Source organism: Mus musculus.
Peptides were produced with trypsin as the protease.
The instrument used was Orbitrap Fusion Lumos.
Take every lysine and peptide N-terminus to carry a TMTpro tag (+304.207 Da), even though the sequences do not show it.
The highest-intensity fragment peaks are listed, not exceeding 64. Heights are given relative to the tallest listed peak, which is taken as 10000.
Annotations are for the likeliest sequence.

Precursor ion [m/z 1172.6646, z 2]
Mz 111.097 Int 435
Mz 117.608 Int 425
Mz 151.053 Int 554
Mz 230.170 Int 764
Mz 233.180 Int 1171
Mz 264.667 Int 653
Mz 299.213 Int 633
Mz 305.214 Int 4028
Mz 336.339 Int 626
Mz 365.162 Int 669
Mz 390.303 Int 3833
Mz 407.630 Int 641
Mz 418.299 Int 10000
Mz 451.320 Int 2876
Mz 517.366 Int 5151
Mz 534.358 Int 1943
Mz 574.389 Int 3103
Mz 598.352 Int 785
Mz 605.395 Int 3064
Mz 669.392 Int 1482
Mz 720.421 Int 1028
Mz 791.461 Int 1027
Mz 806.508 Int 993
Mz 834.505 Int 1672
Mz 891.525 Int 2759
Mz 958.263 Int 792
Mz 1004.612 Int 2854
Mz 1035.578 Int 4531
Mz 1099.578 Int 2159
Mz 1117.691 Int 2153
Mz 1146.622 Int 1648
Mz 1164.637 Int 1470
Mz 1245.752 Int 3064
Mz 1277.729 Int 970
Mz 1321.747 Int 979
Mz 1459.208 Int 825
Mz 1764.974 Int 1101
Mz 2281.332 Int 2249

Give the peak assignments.
y1 at 451.320; y2 at 598.352; y3 at 669.392; y7 at 1099.578; b1 at 418.299; b2 at 517.366; b3 at 574.389; b5 at 834.505; b6 at 891.525; b7 at 1004.612; b8 at 1117.691; b9 at 1245.752; y2-CH4SO at 534.358; y3-CH4SO at 605.395; y4-CH4SO at 720.421; y5-CH4SO at 791.461; y7-CH4SO at 1035.578; a1 at 390.303; a5 at 806.508; intact tag at 305.214

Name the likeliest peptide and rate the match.
IVGPYGILQPFADAM[+15.9949]K 0.99

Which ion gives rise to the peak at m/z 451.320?
It is y1 at m/z 451.320: the last residue (K), charge 1+.

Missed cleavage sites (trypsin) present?
Zero.

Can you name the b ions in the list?
b1, b2, b3, b5, b6, b7, b8 and b9.

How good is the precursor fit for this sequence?
Error -0.5 ppm vs. calculated m/z 1172.6652.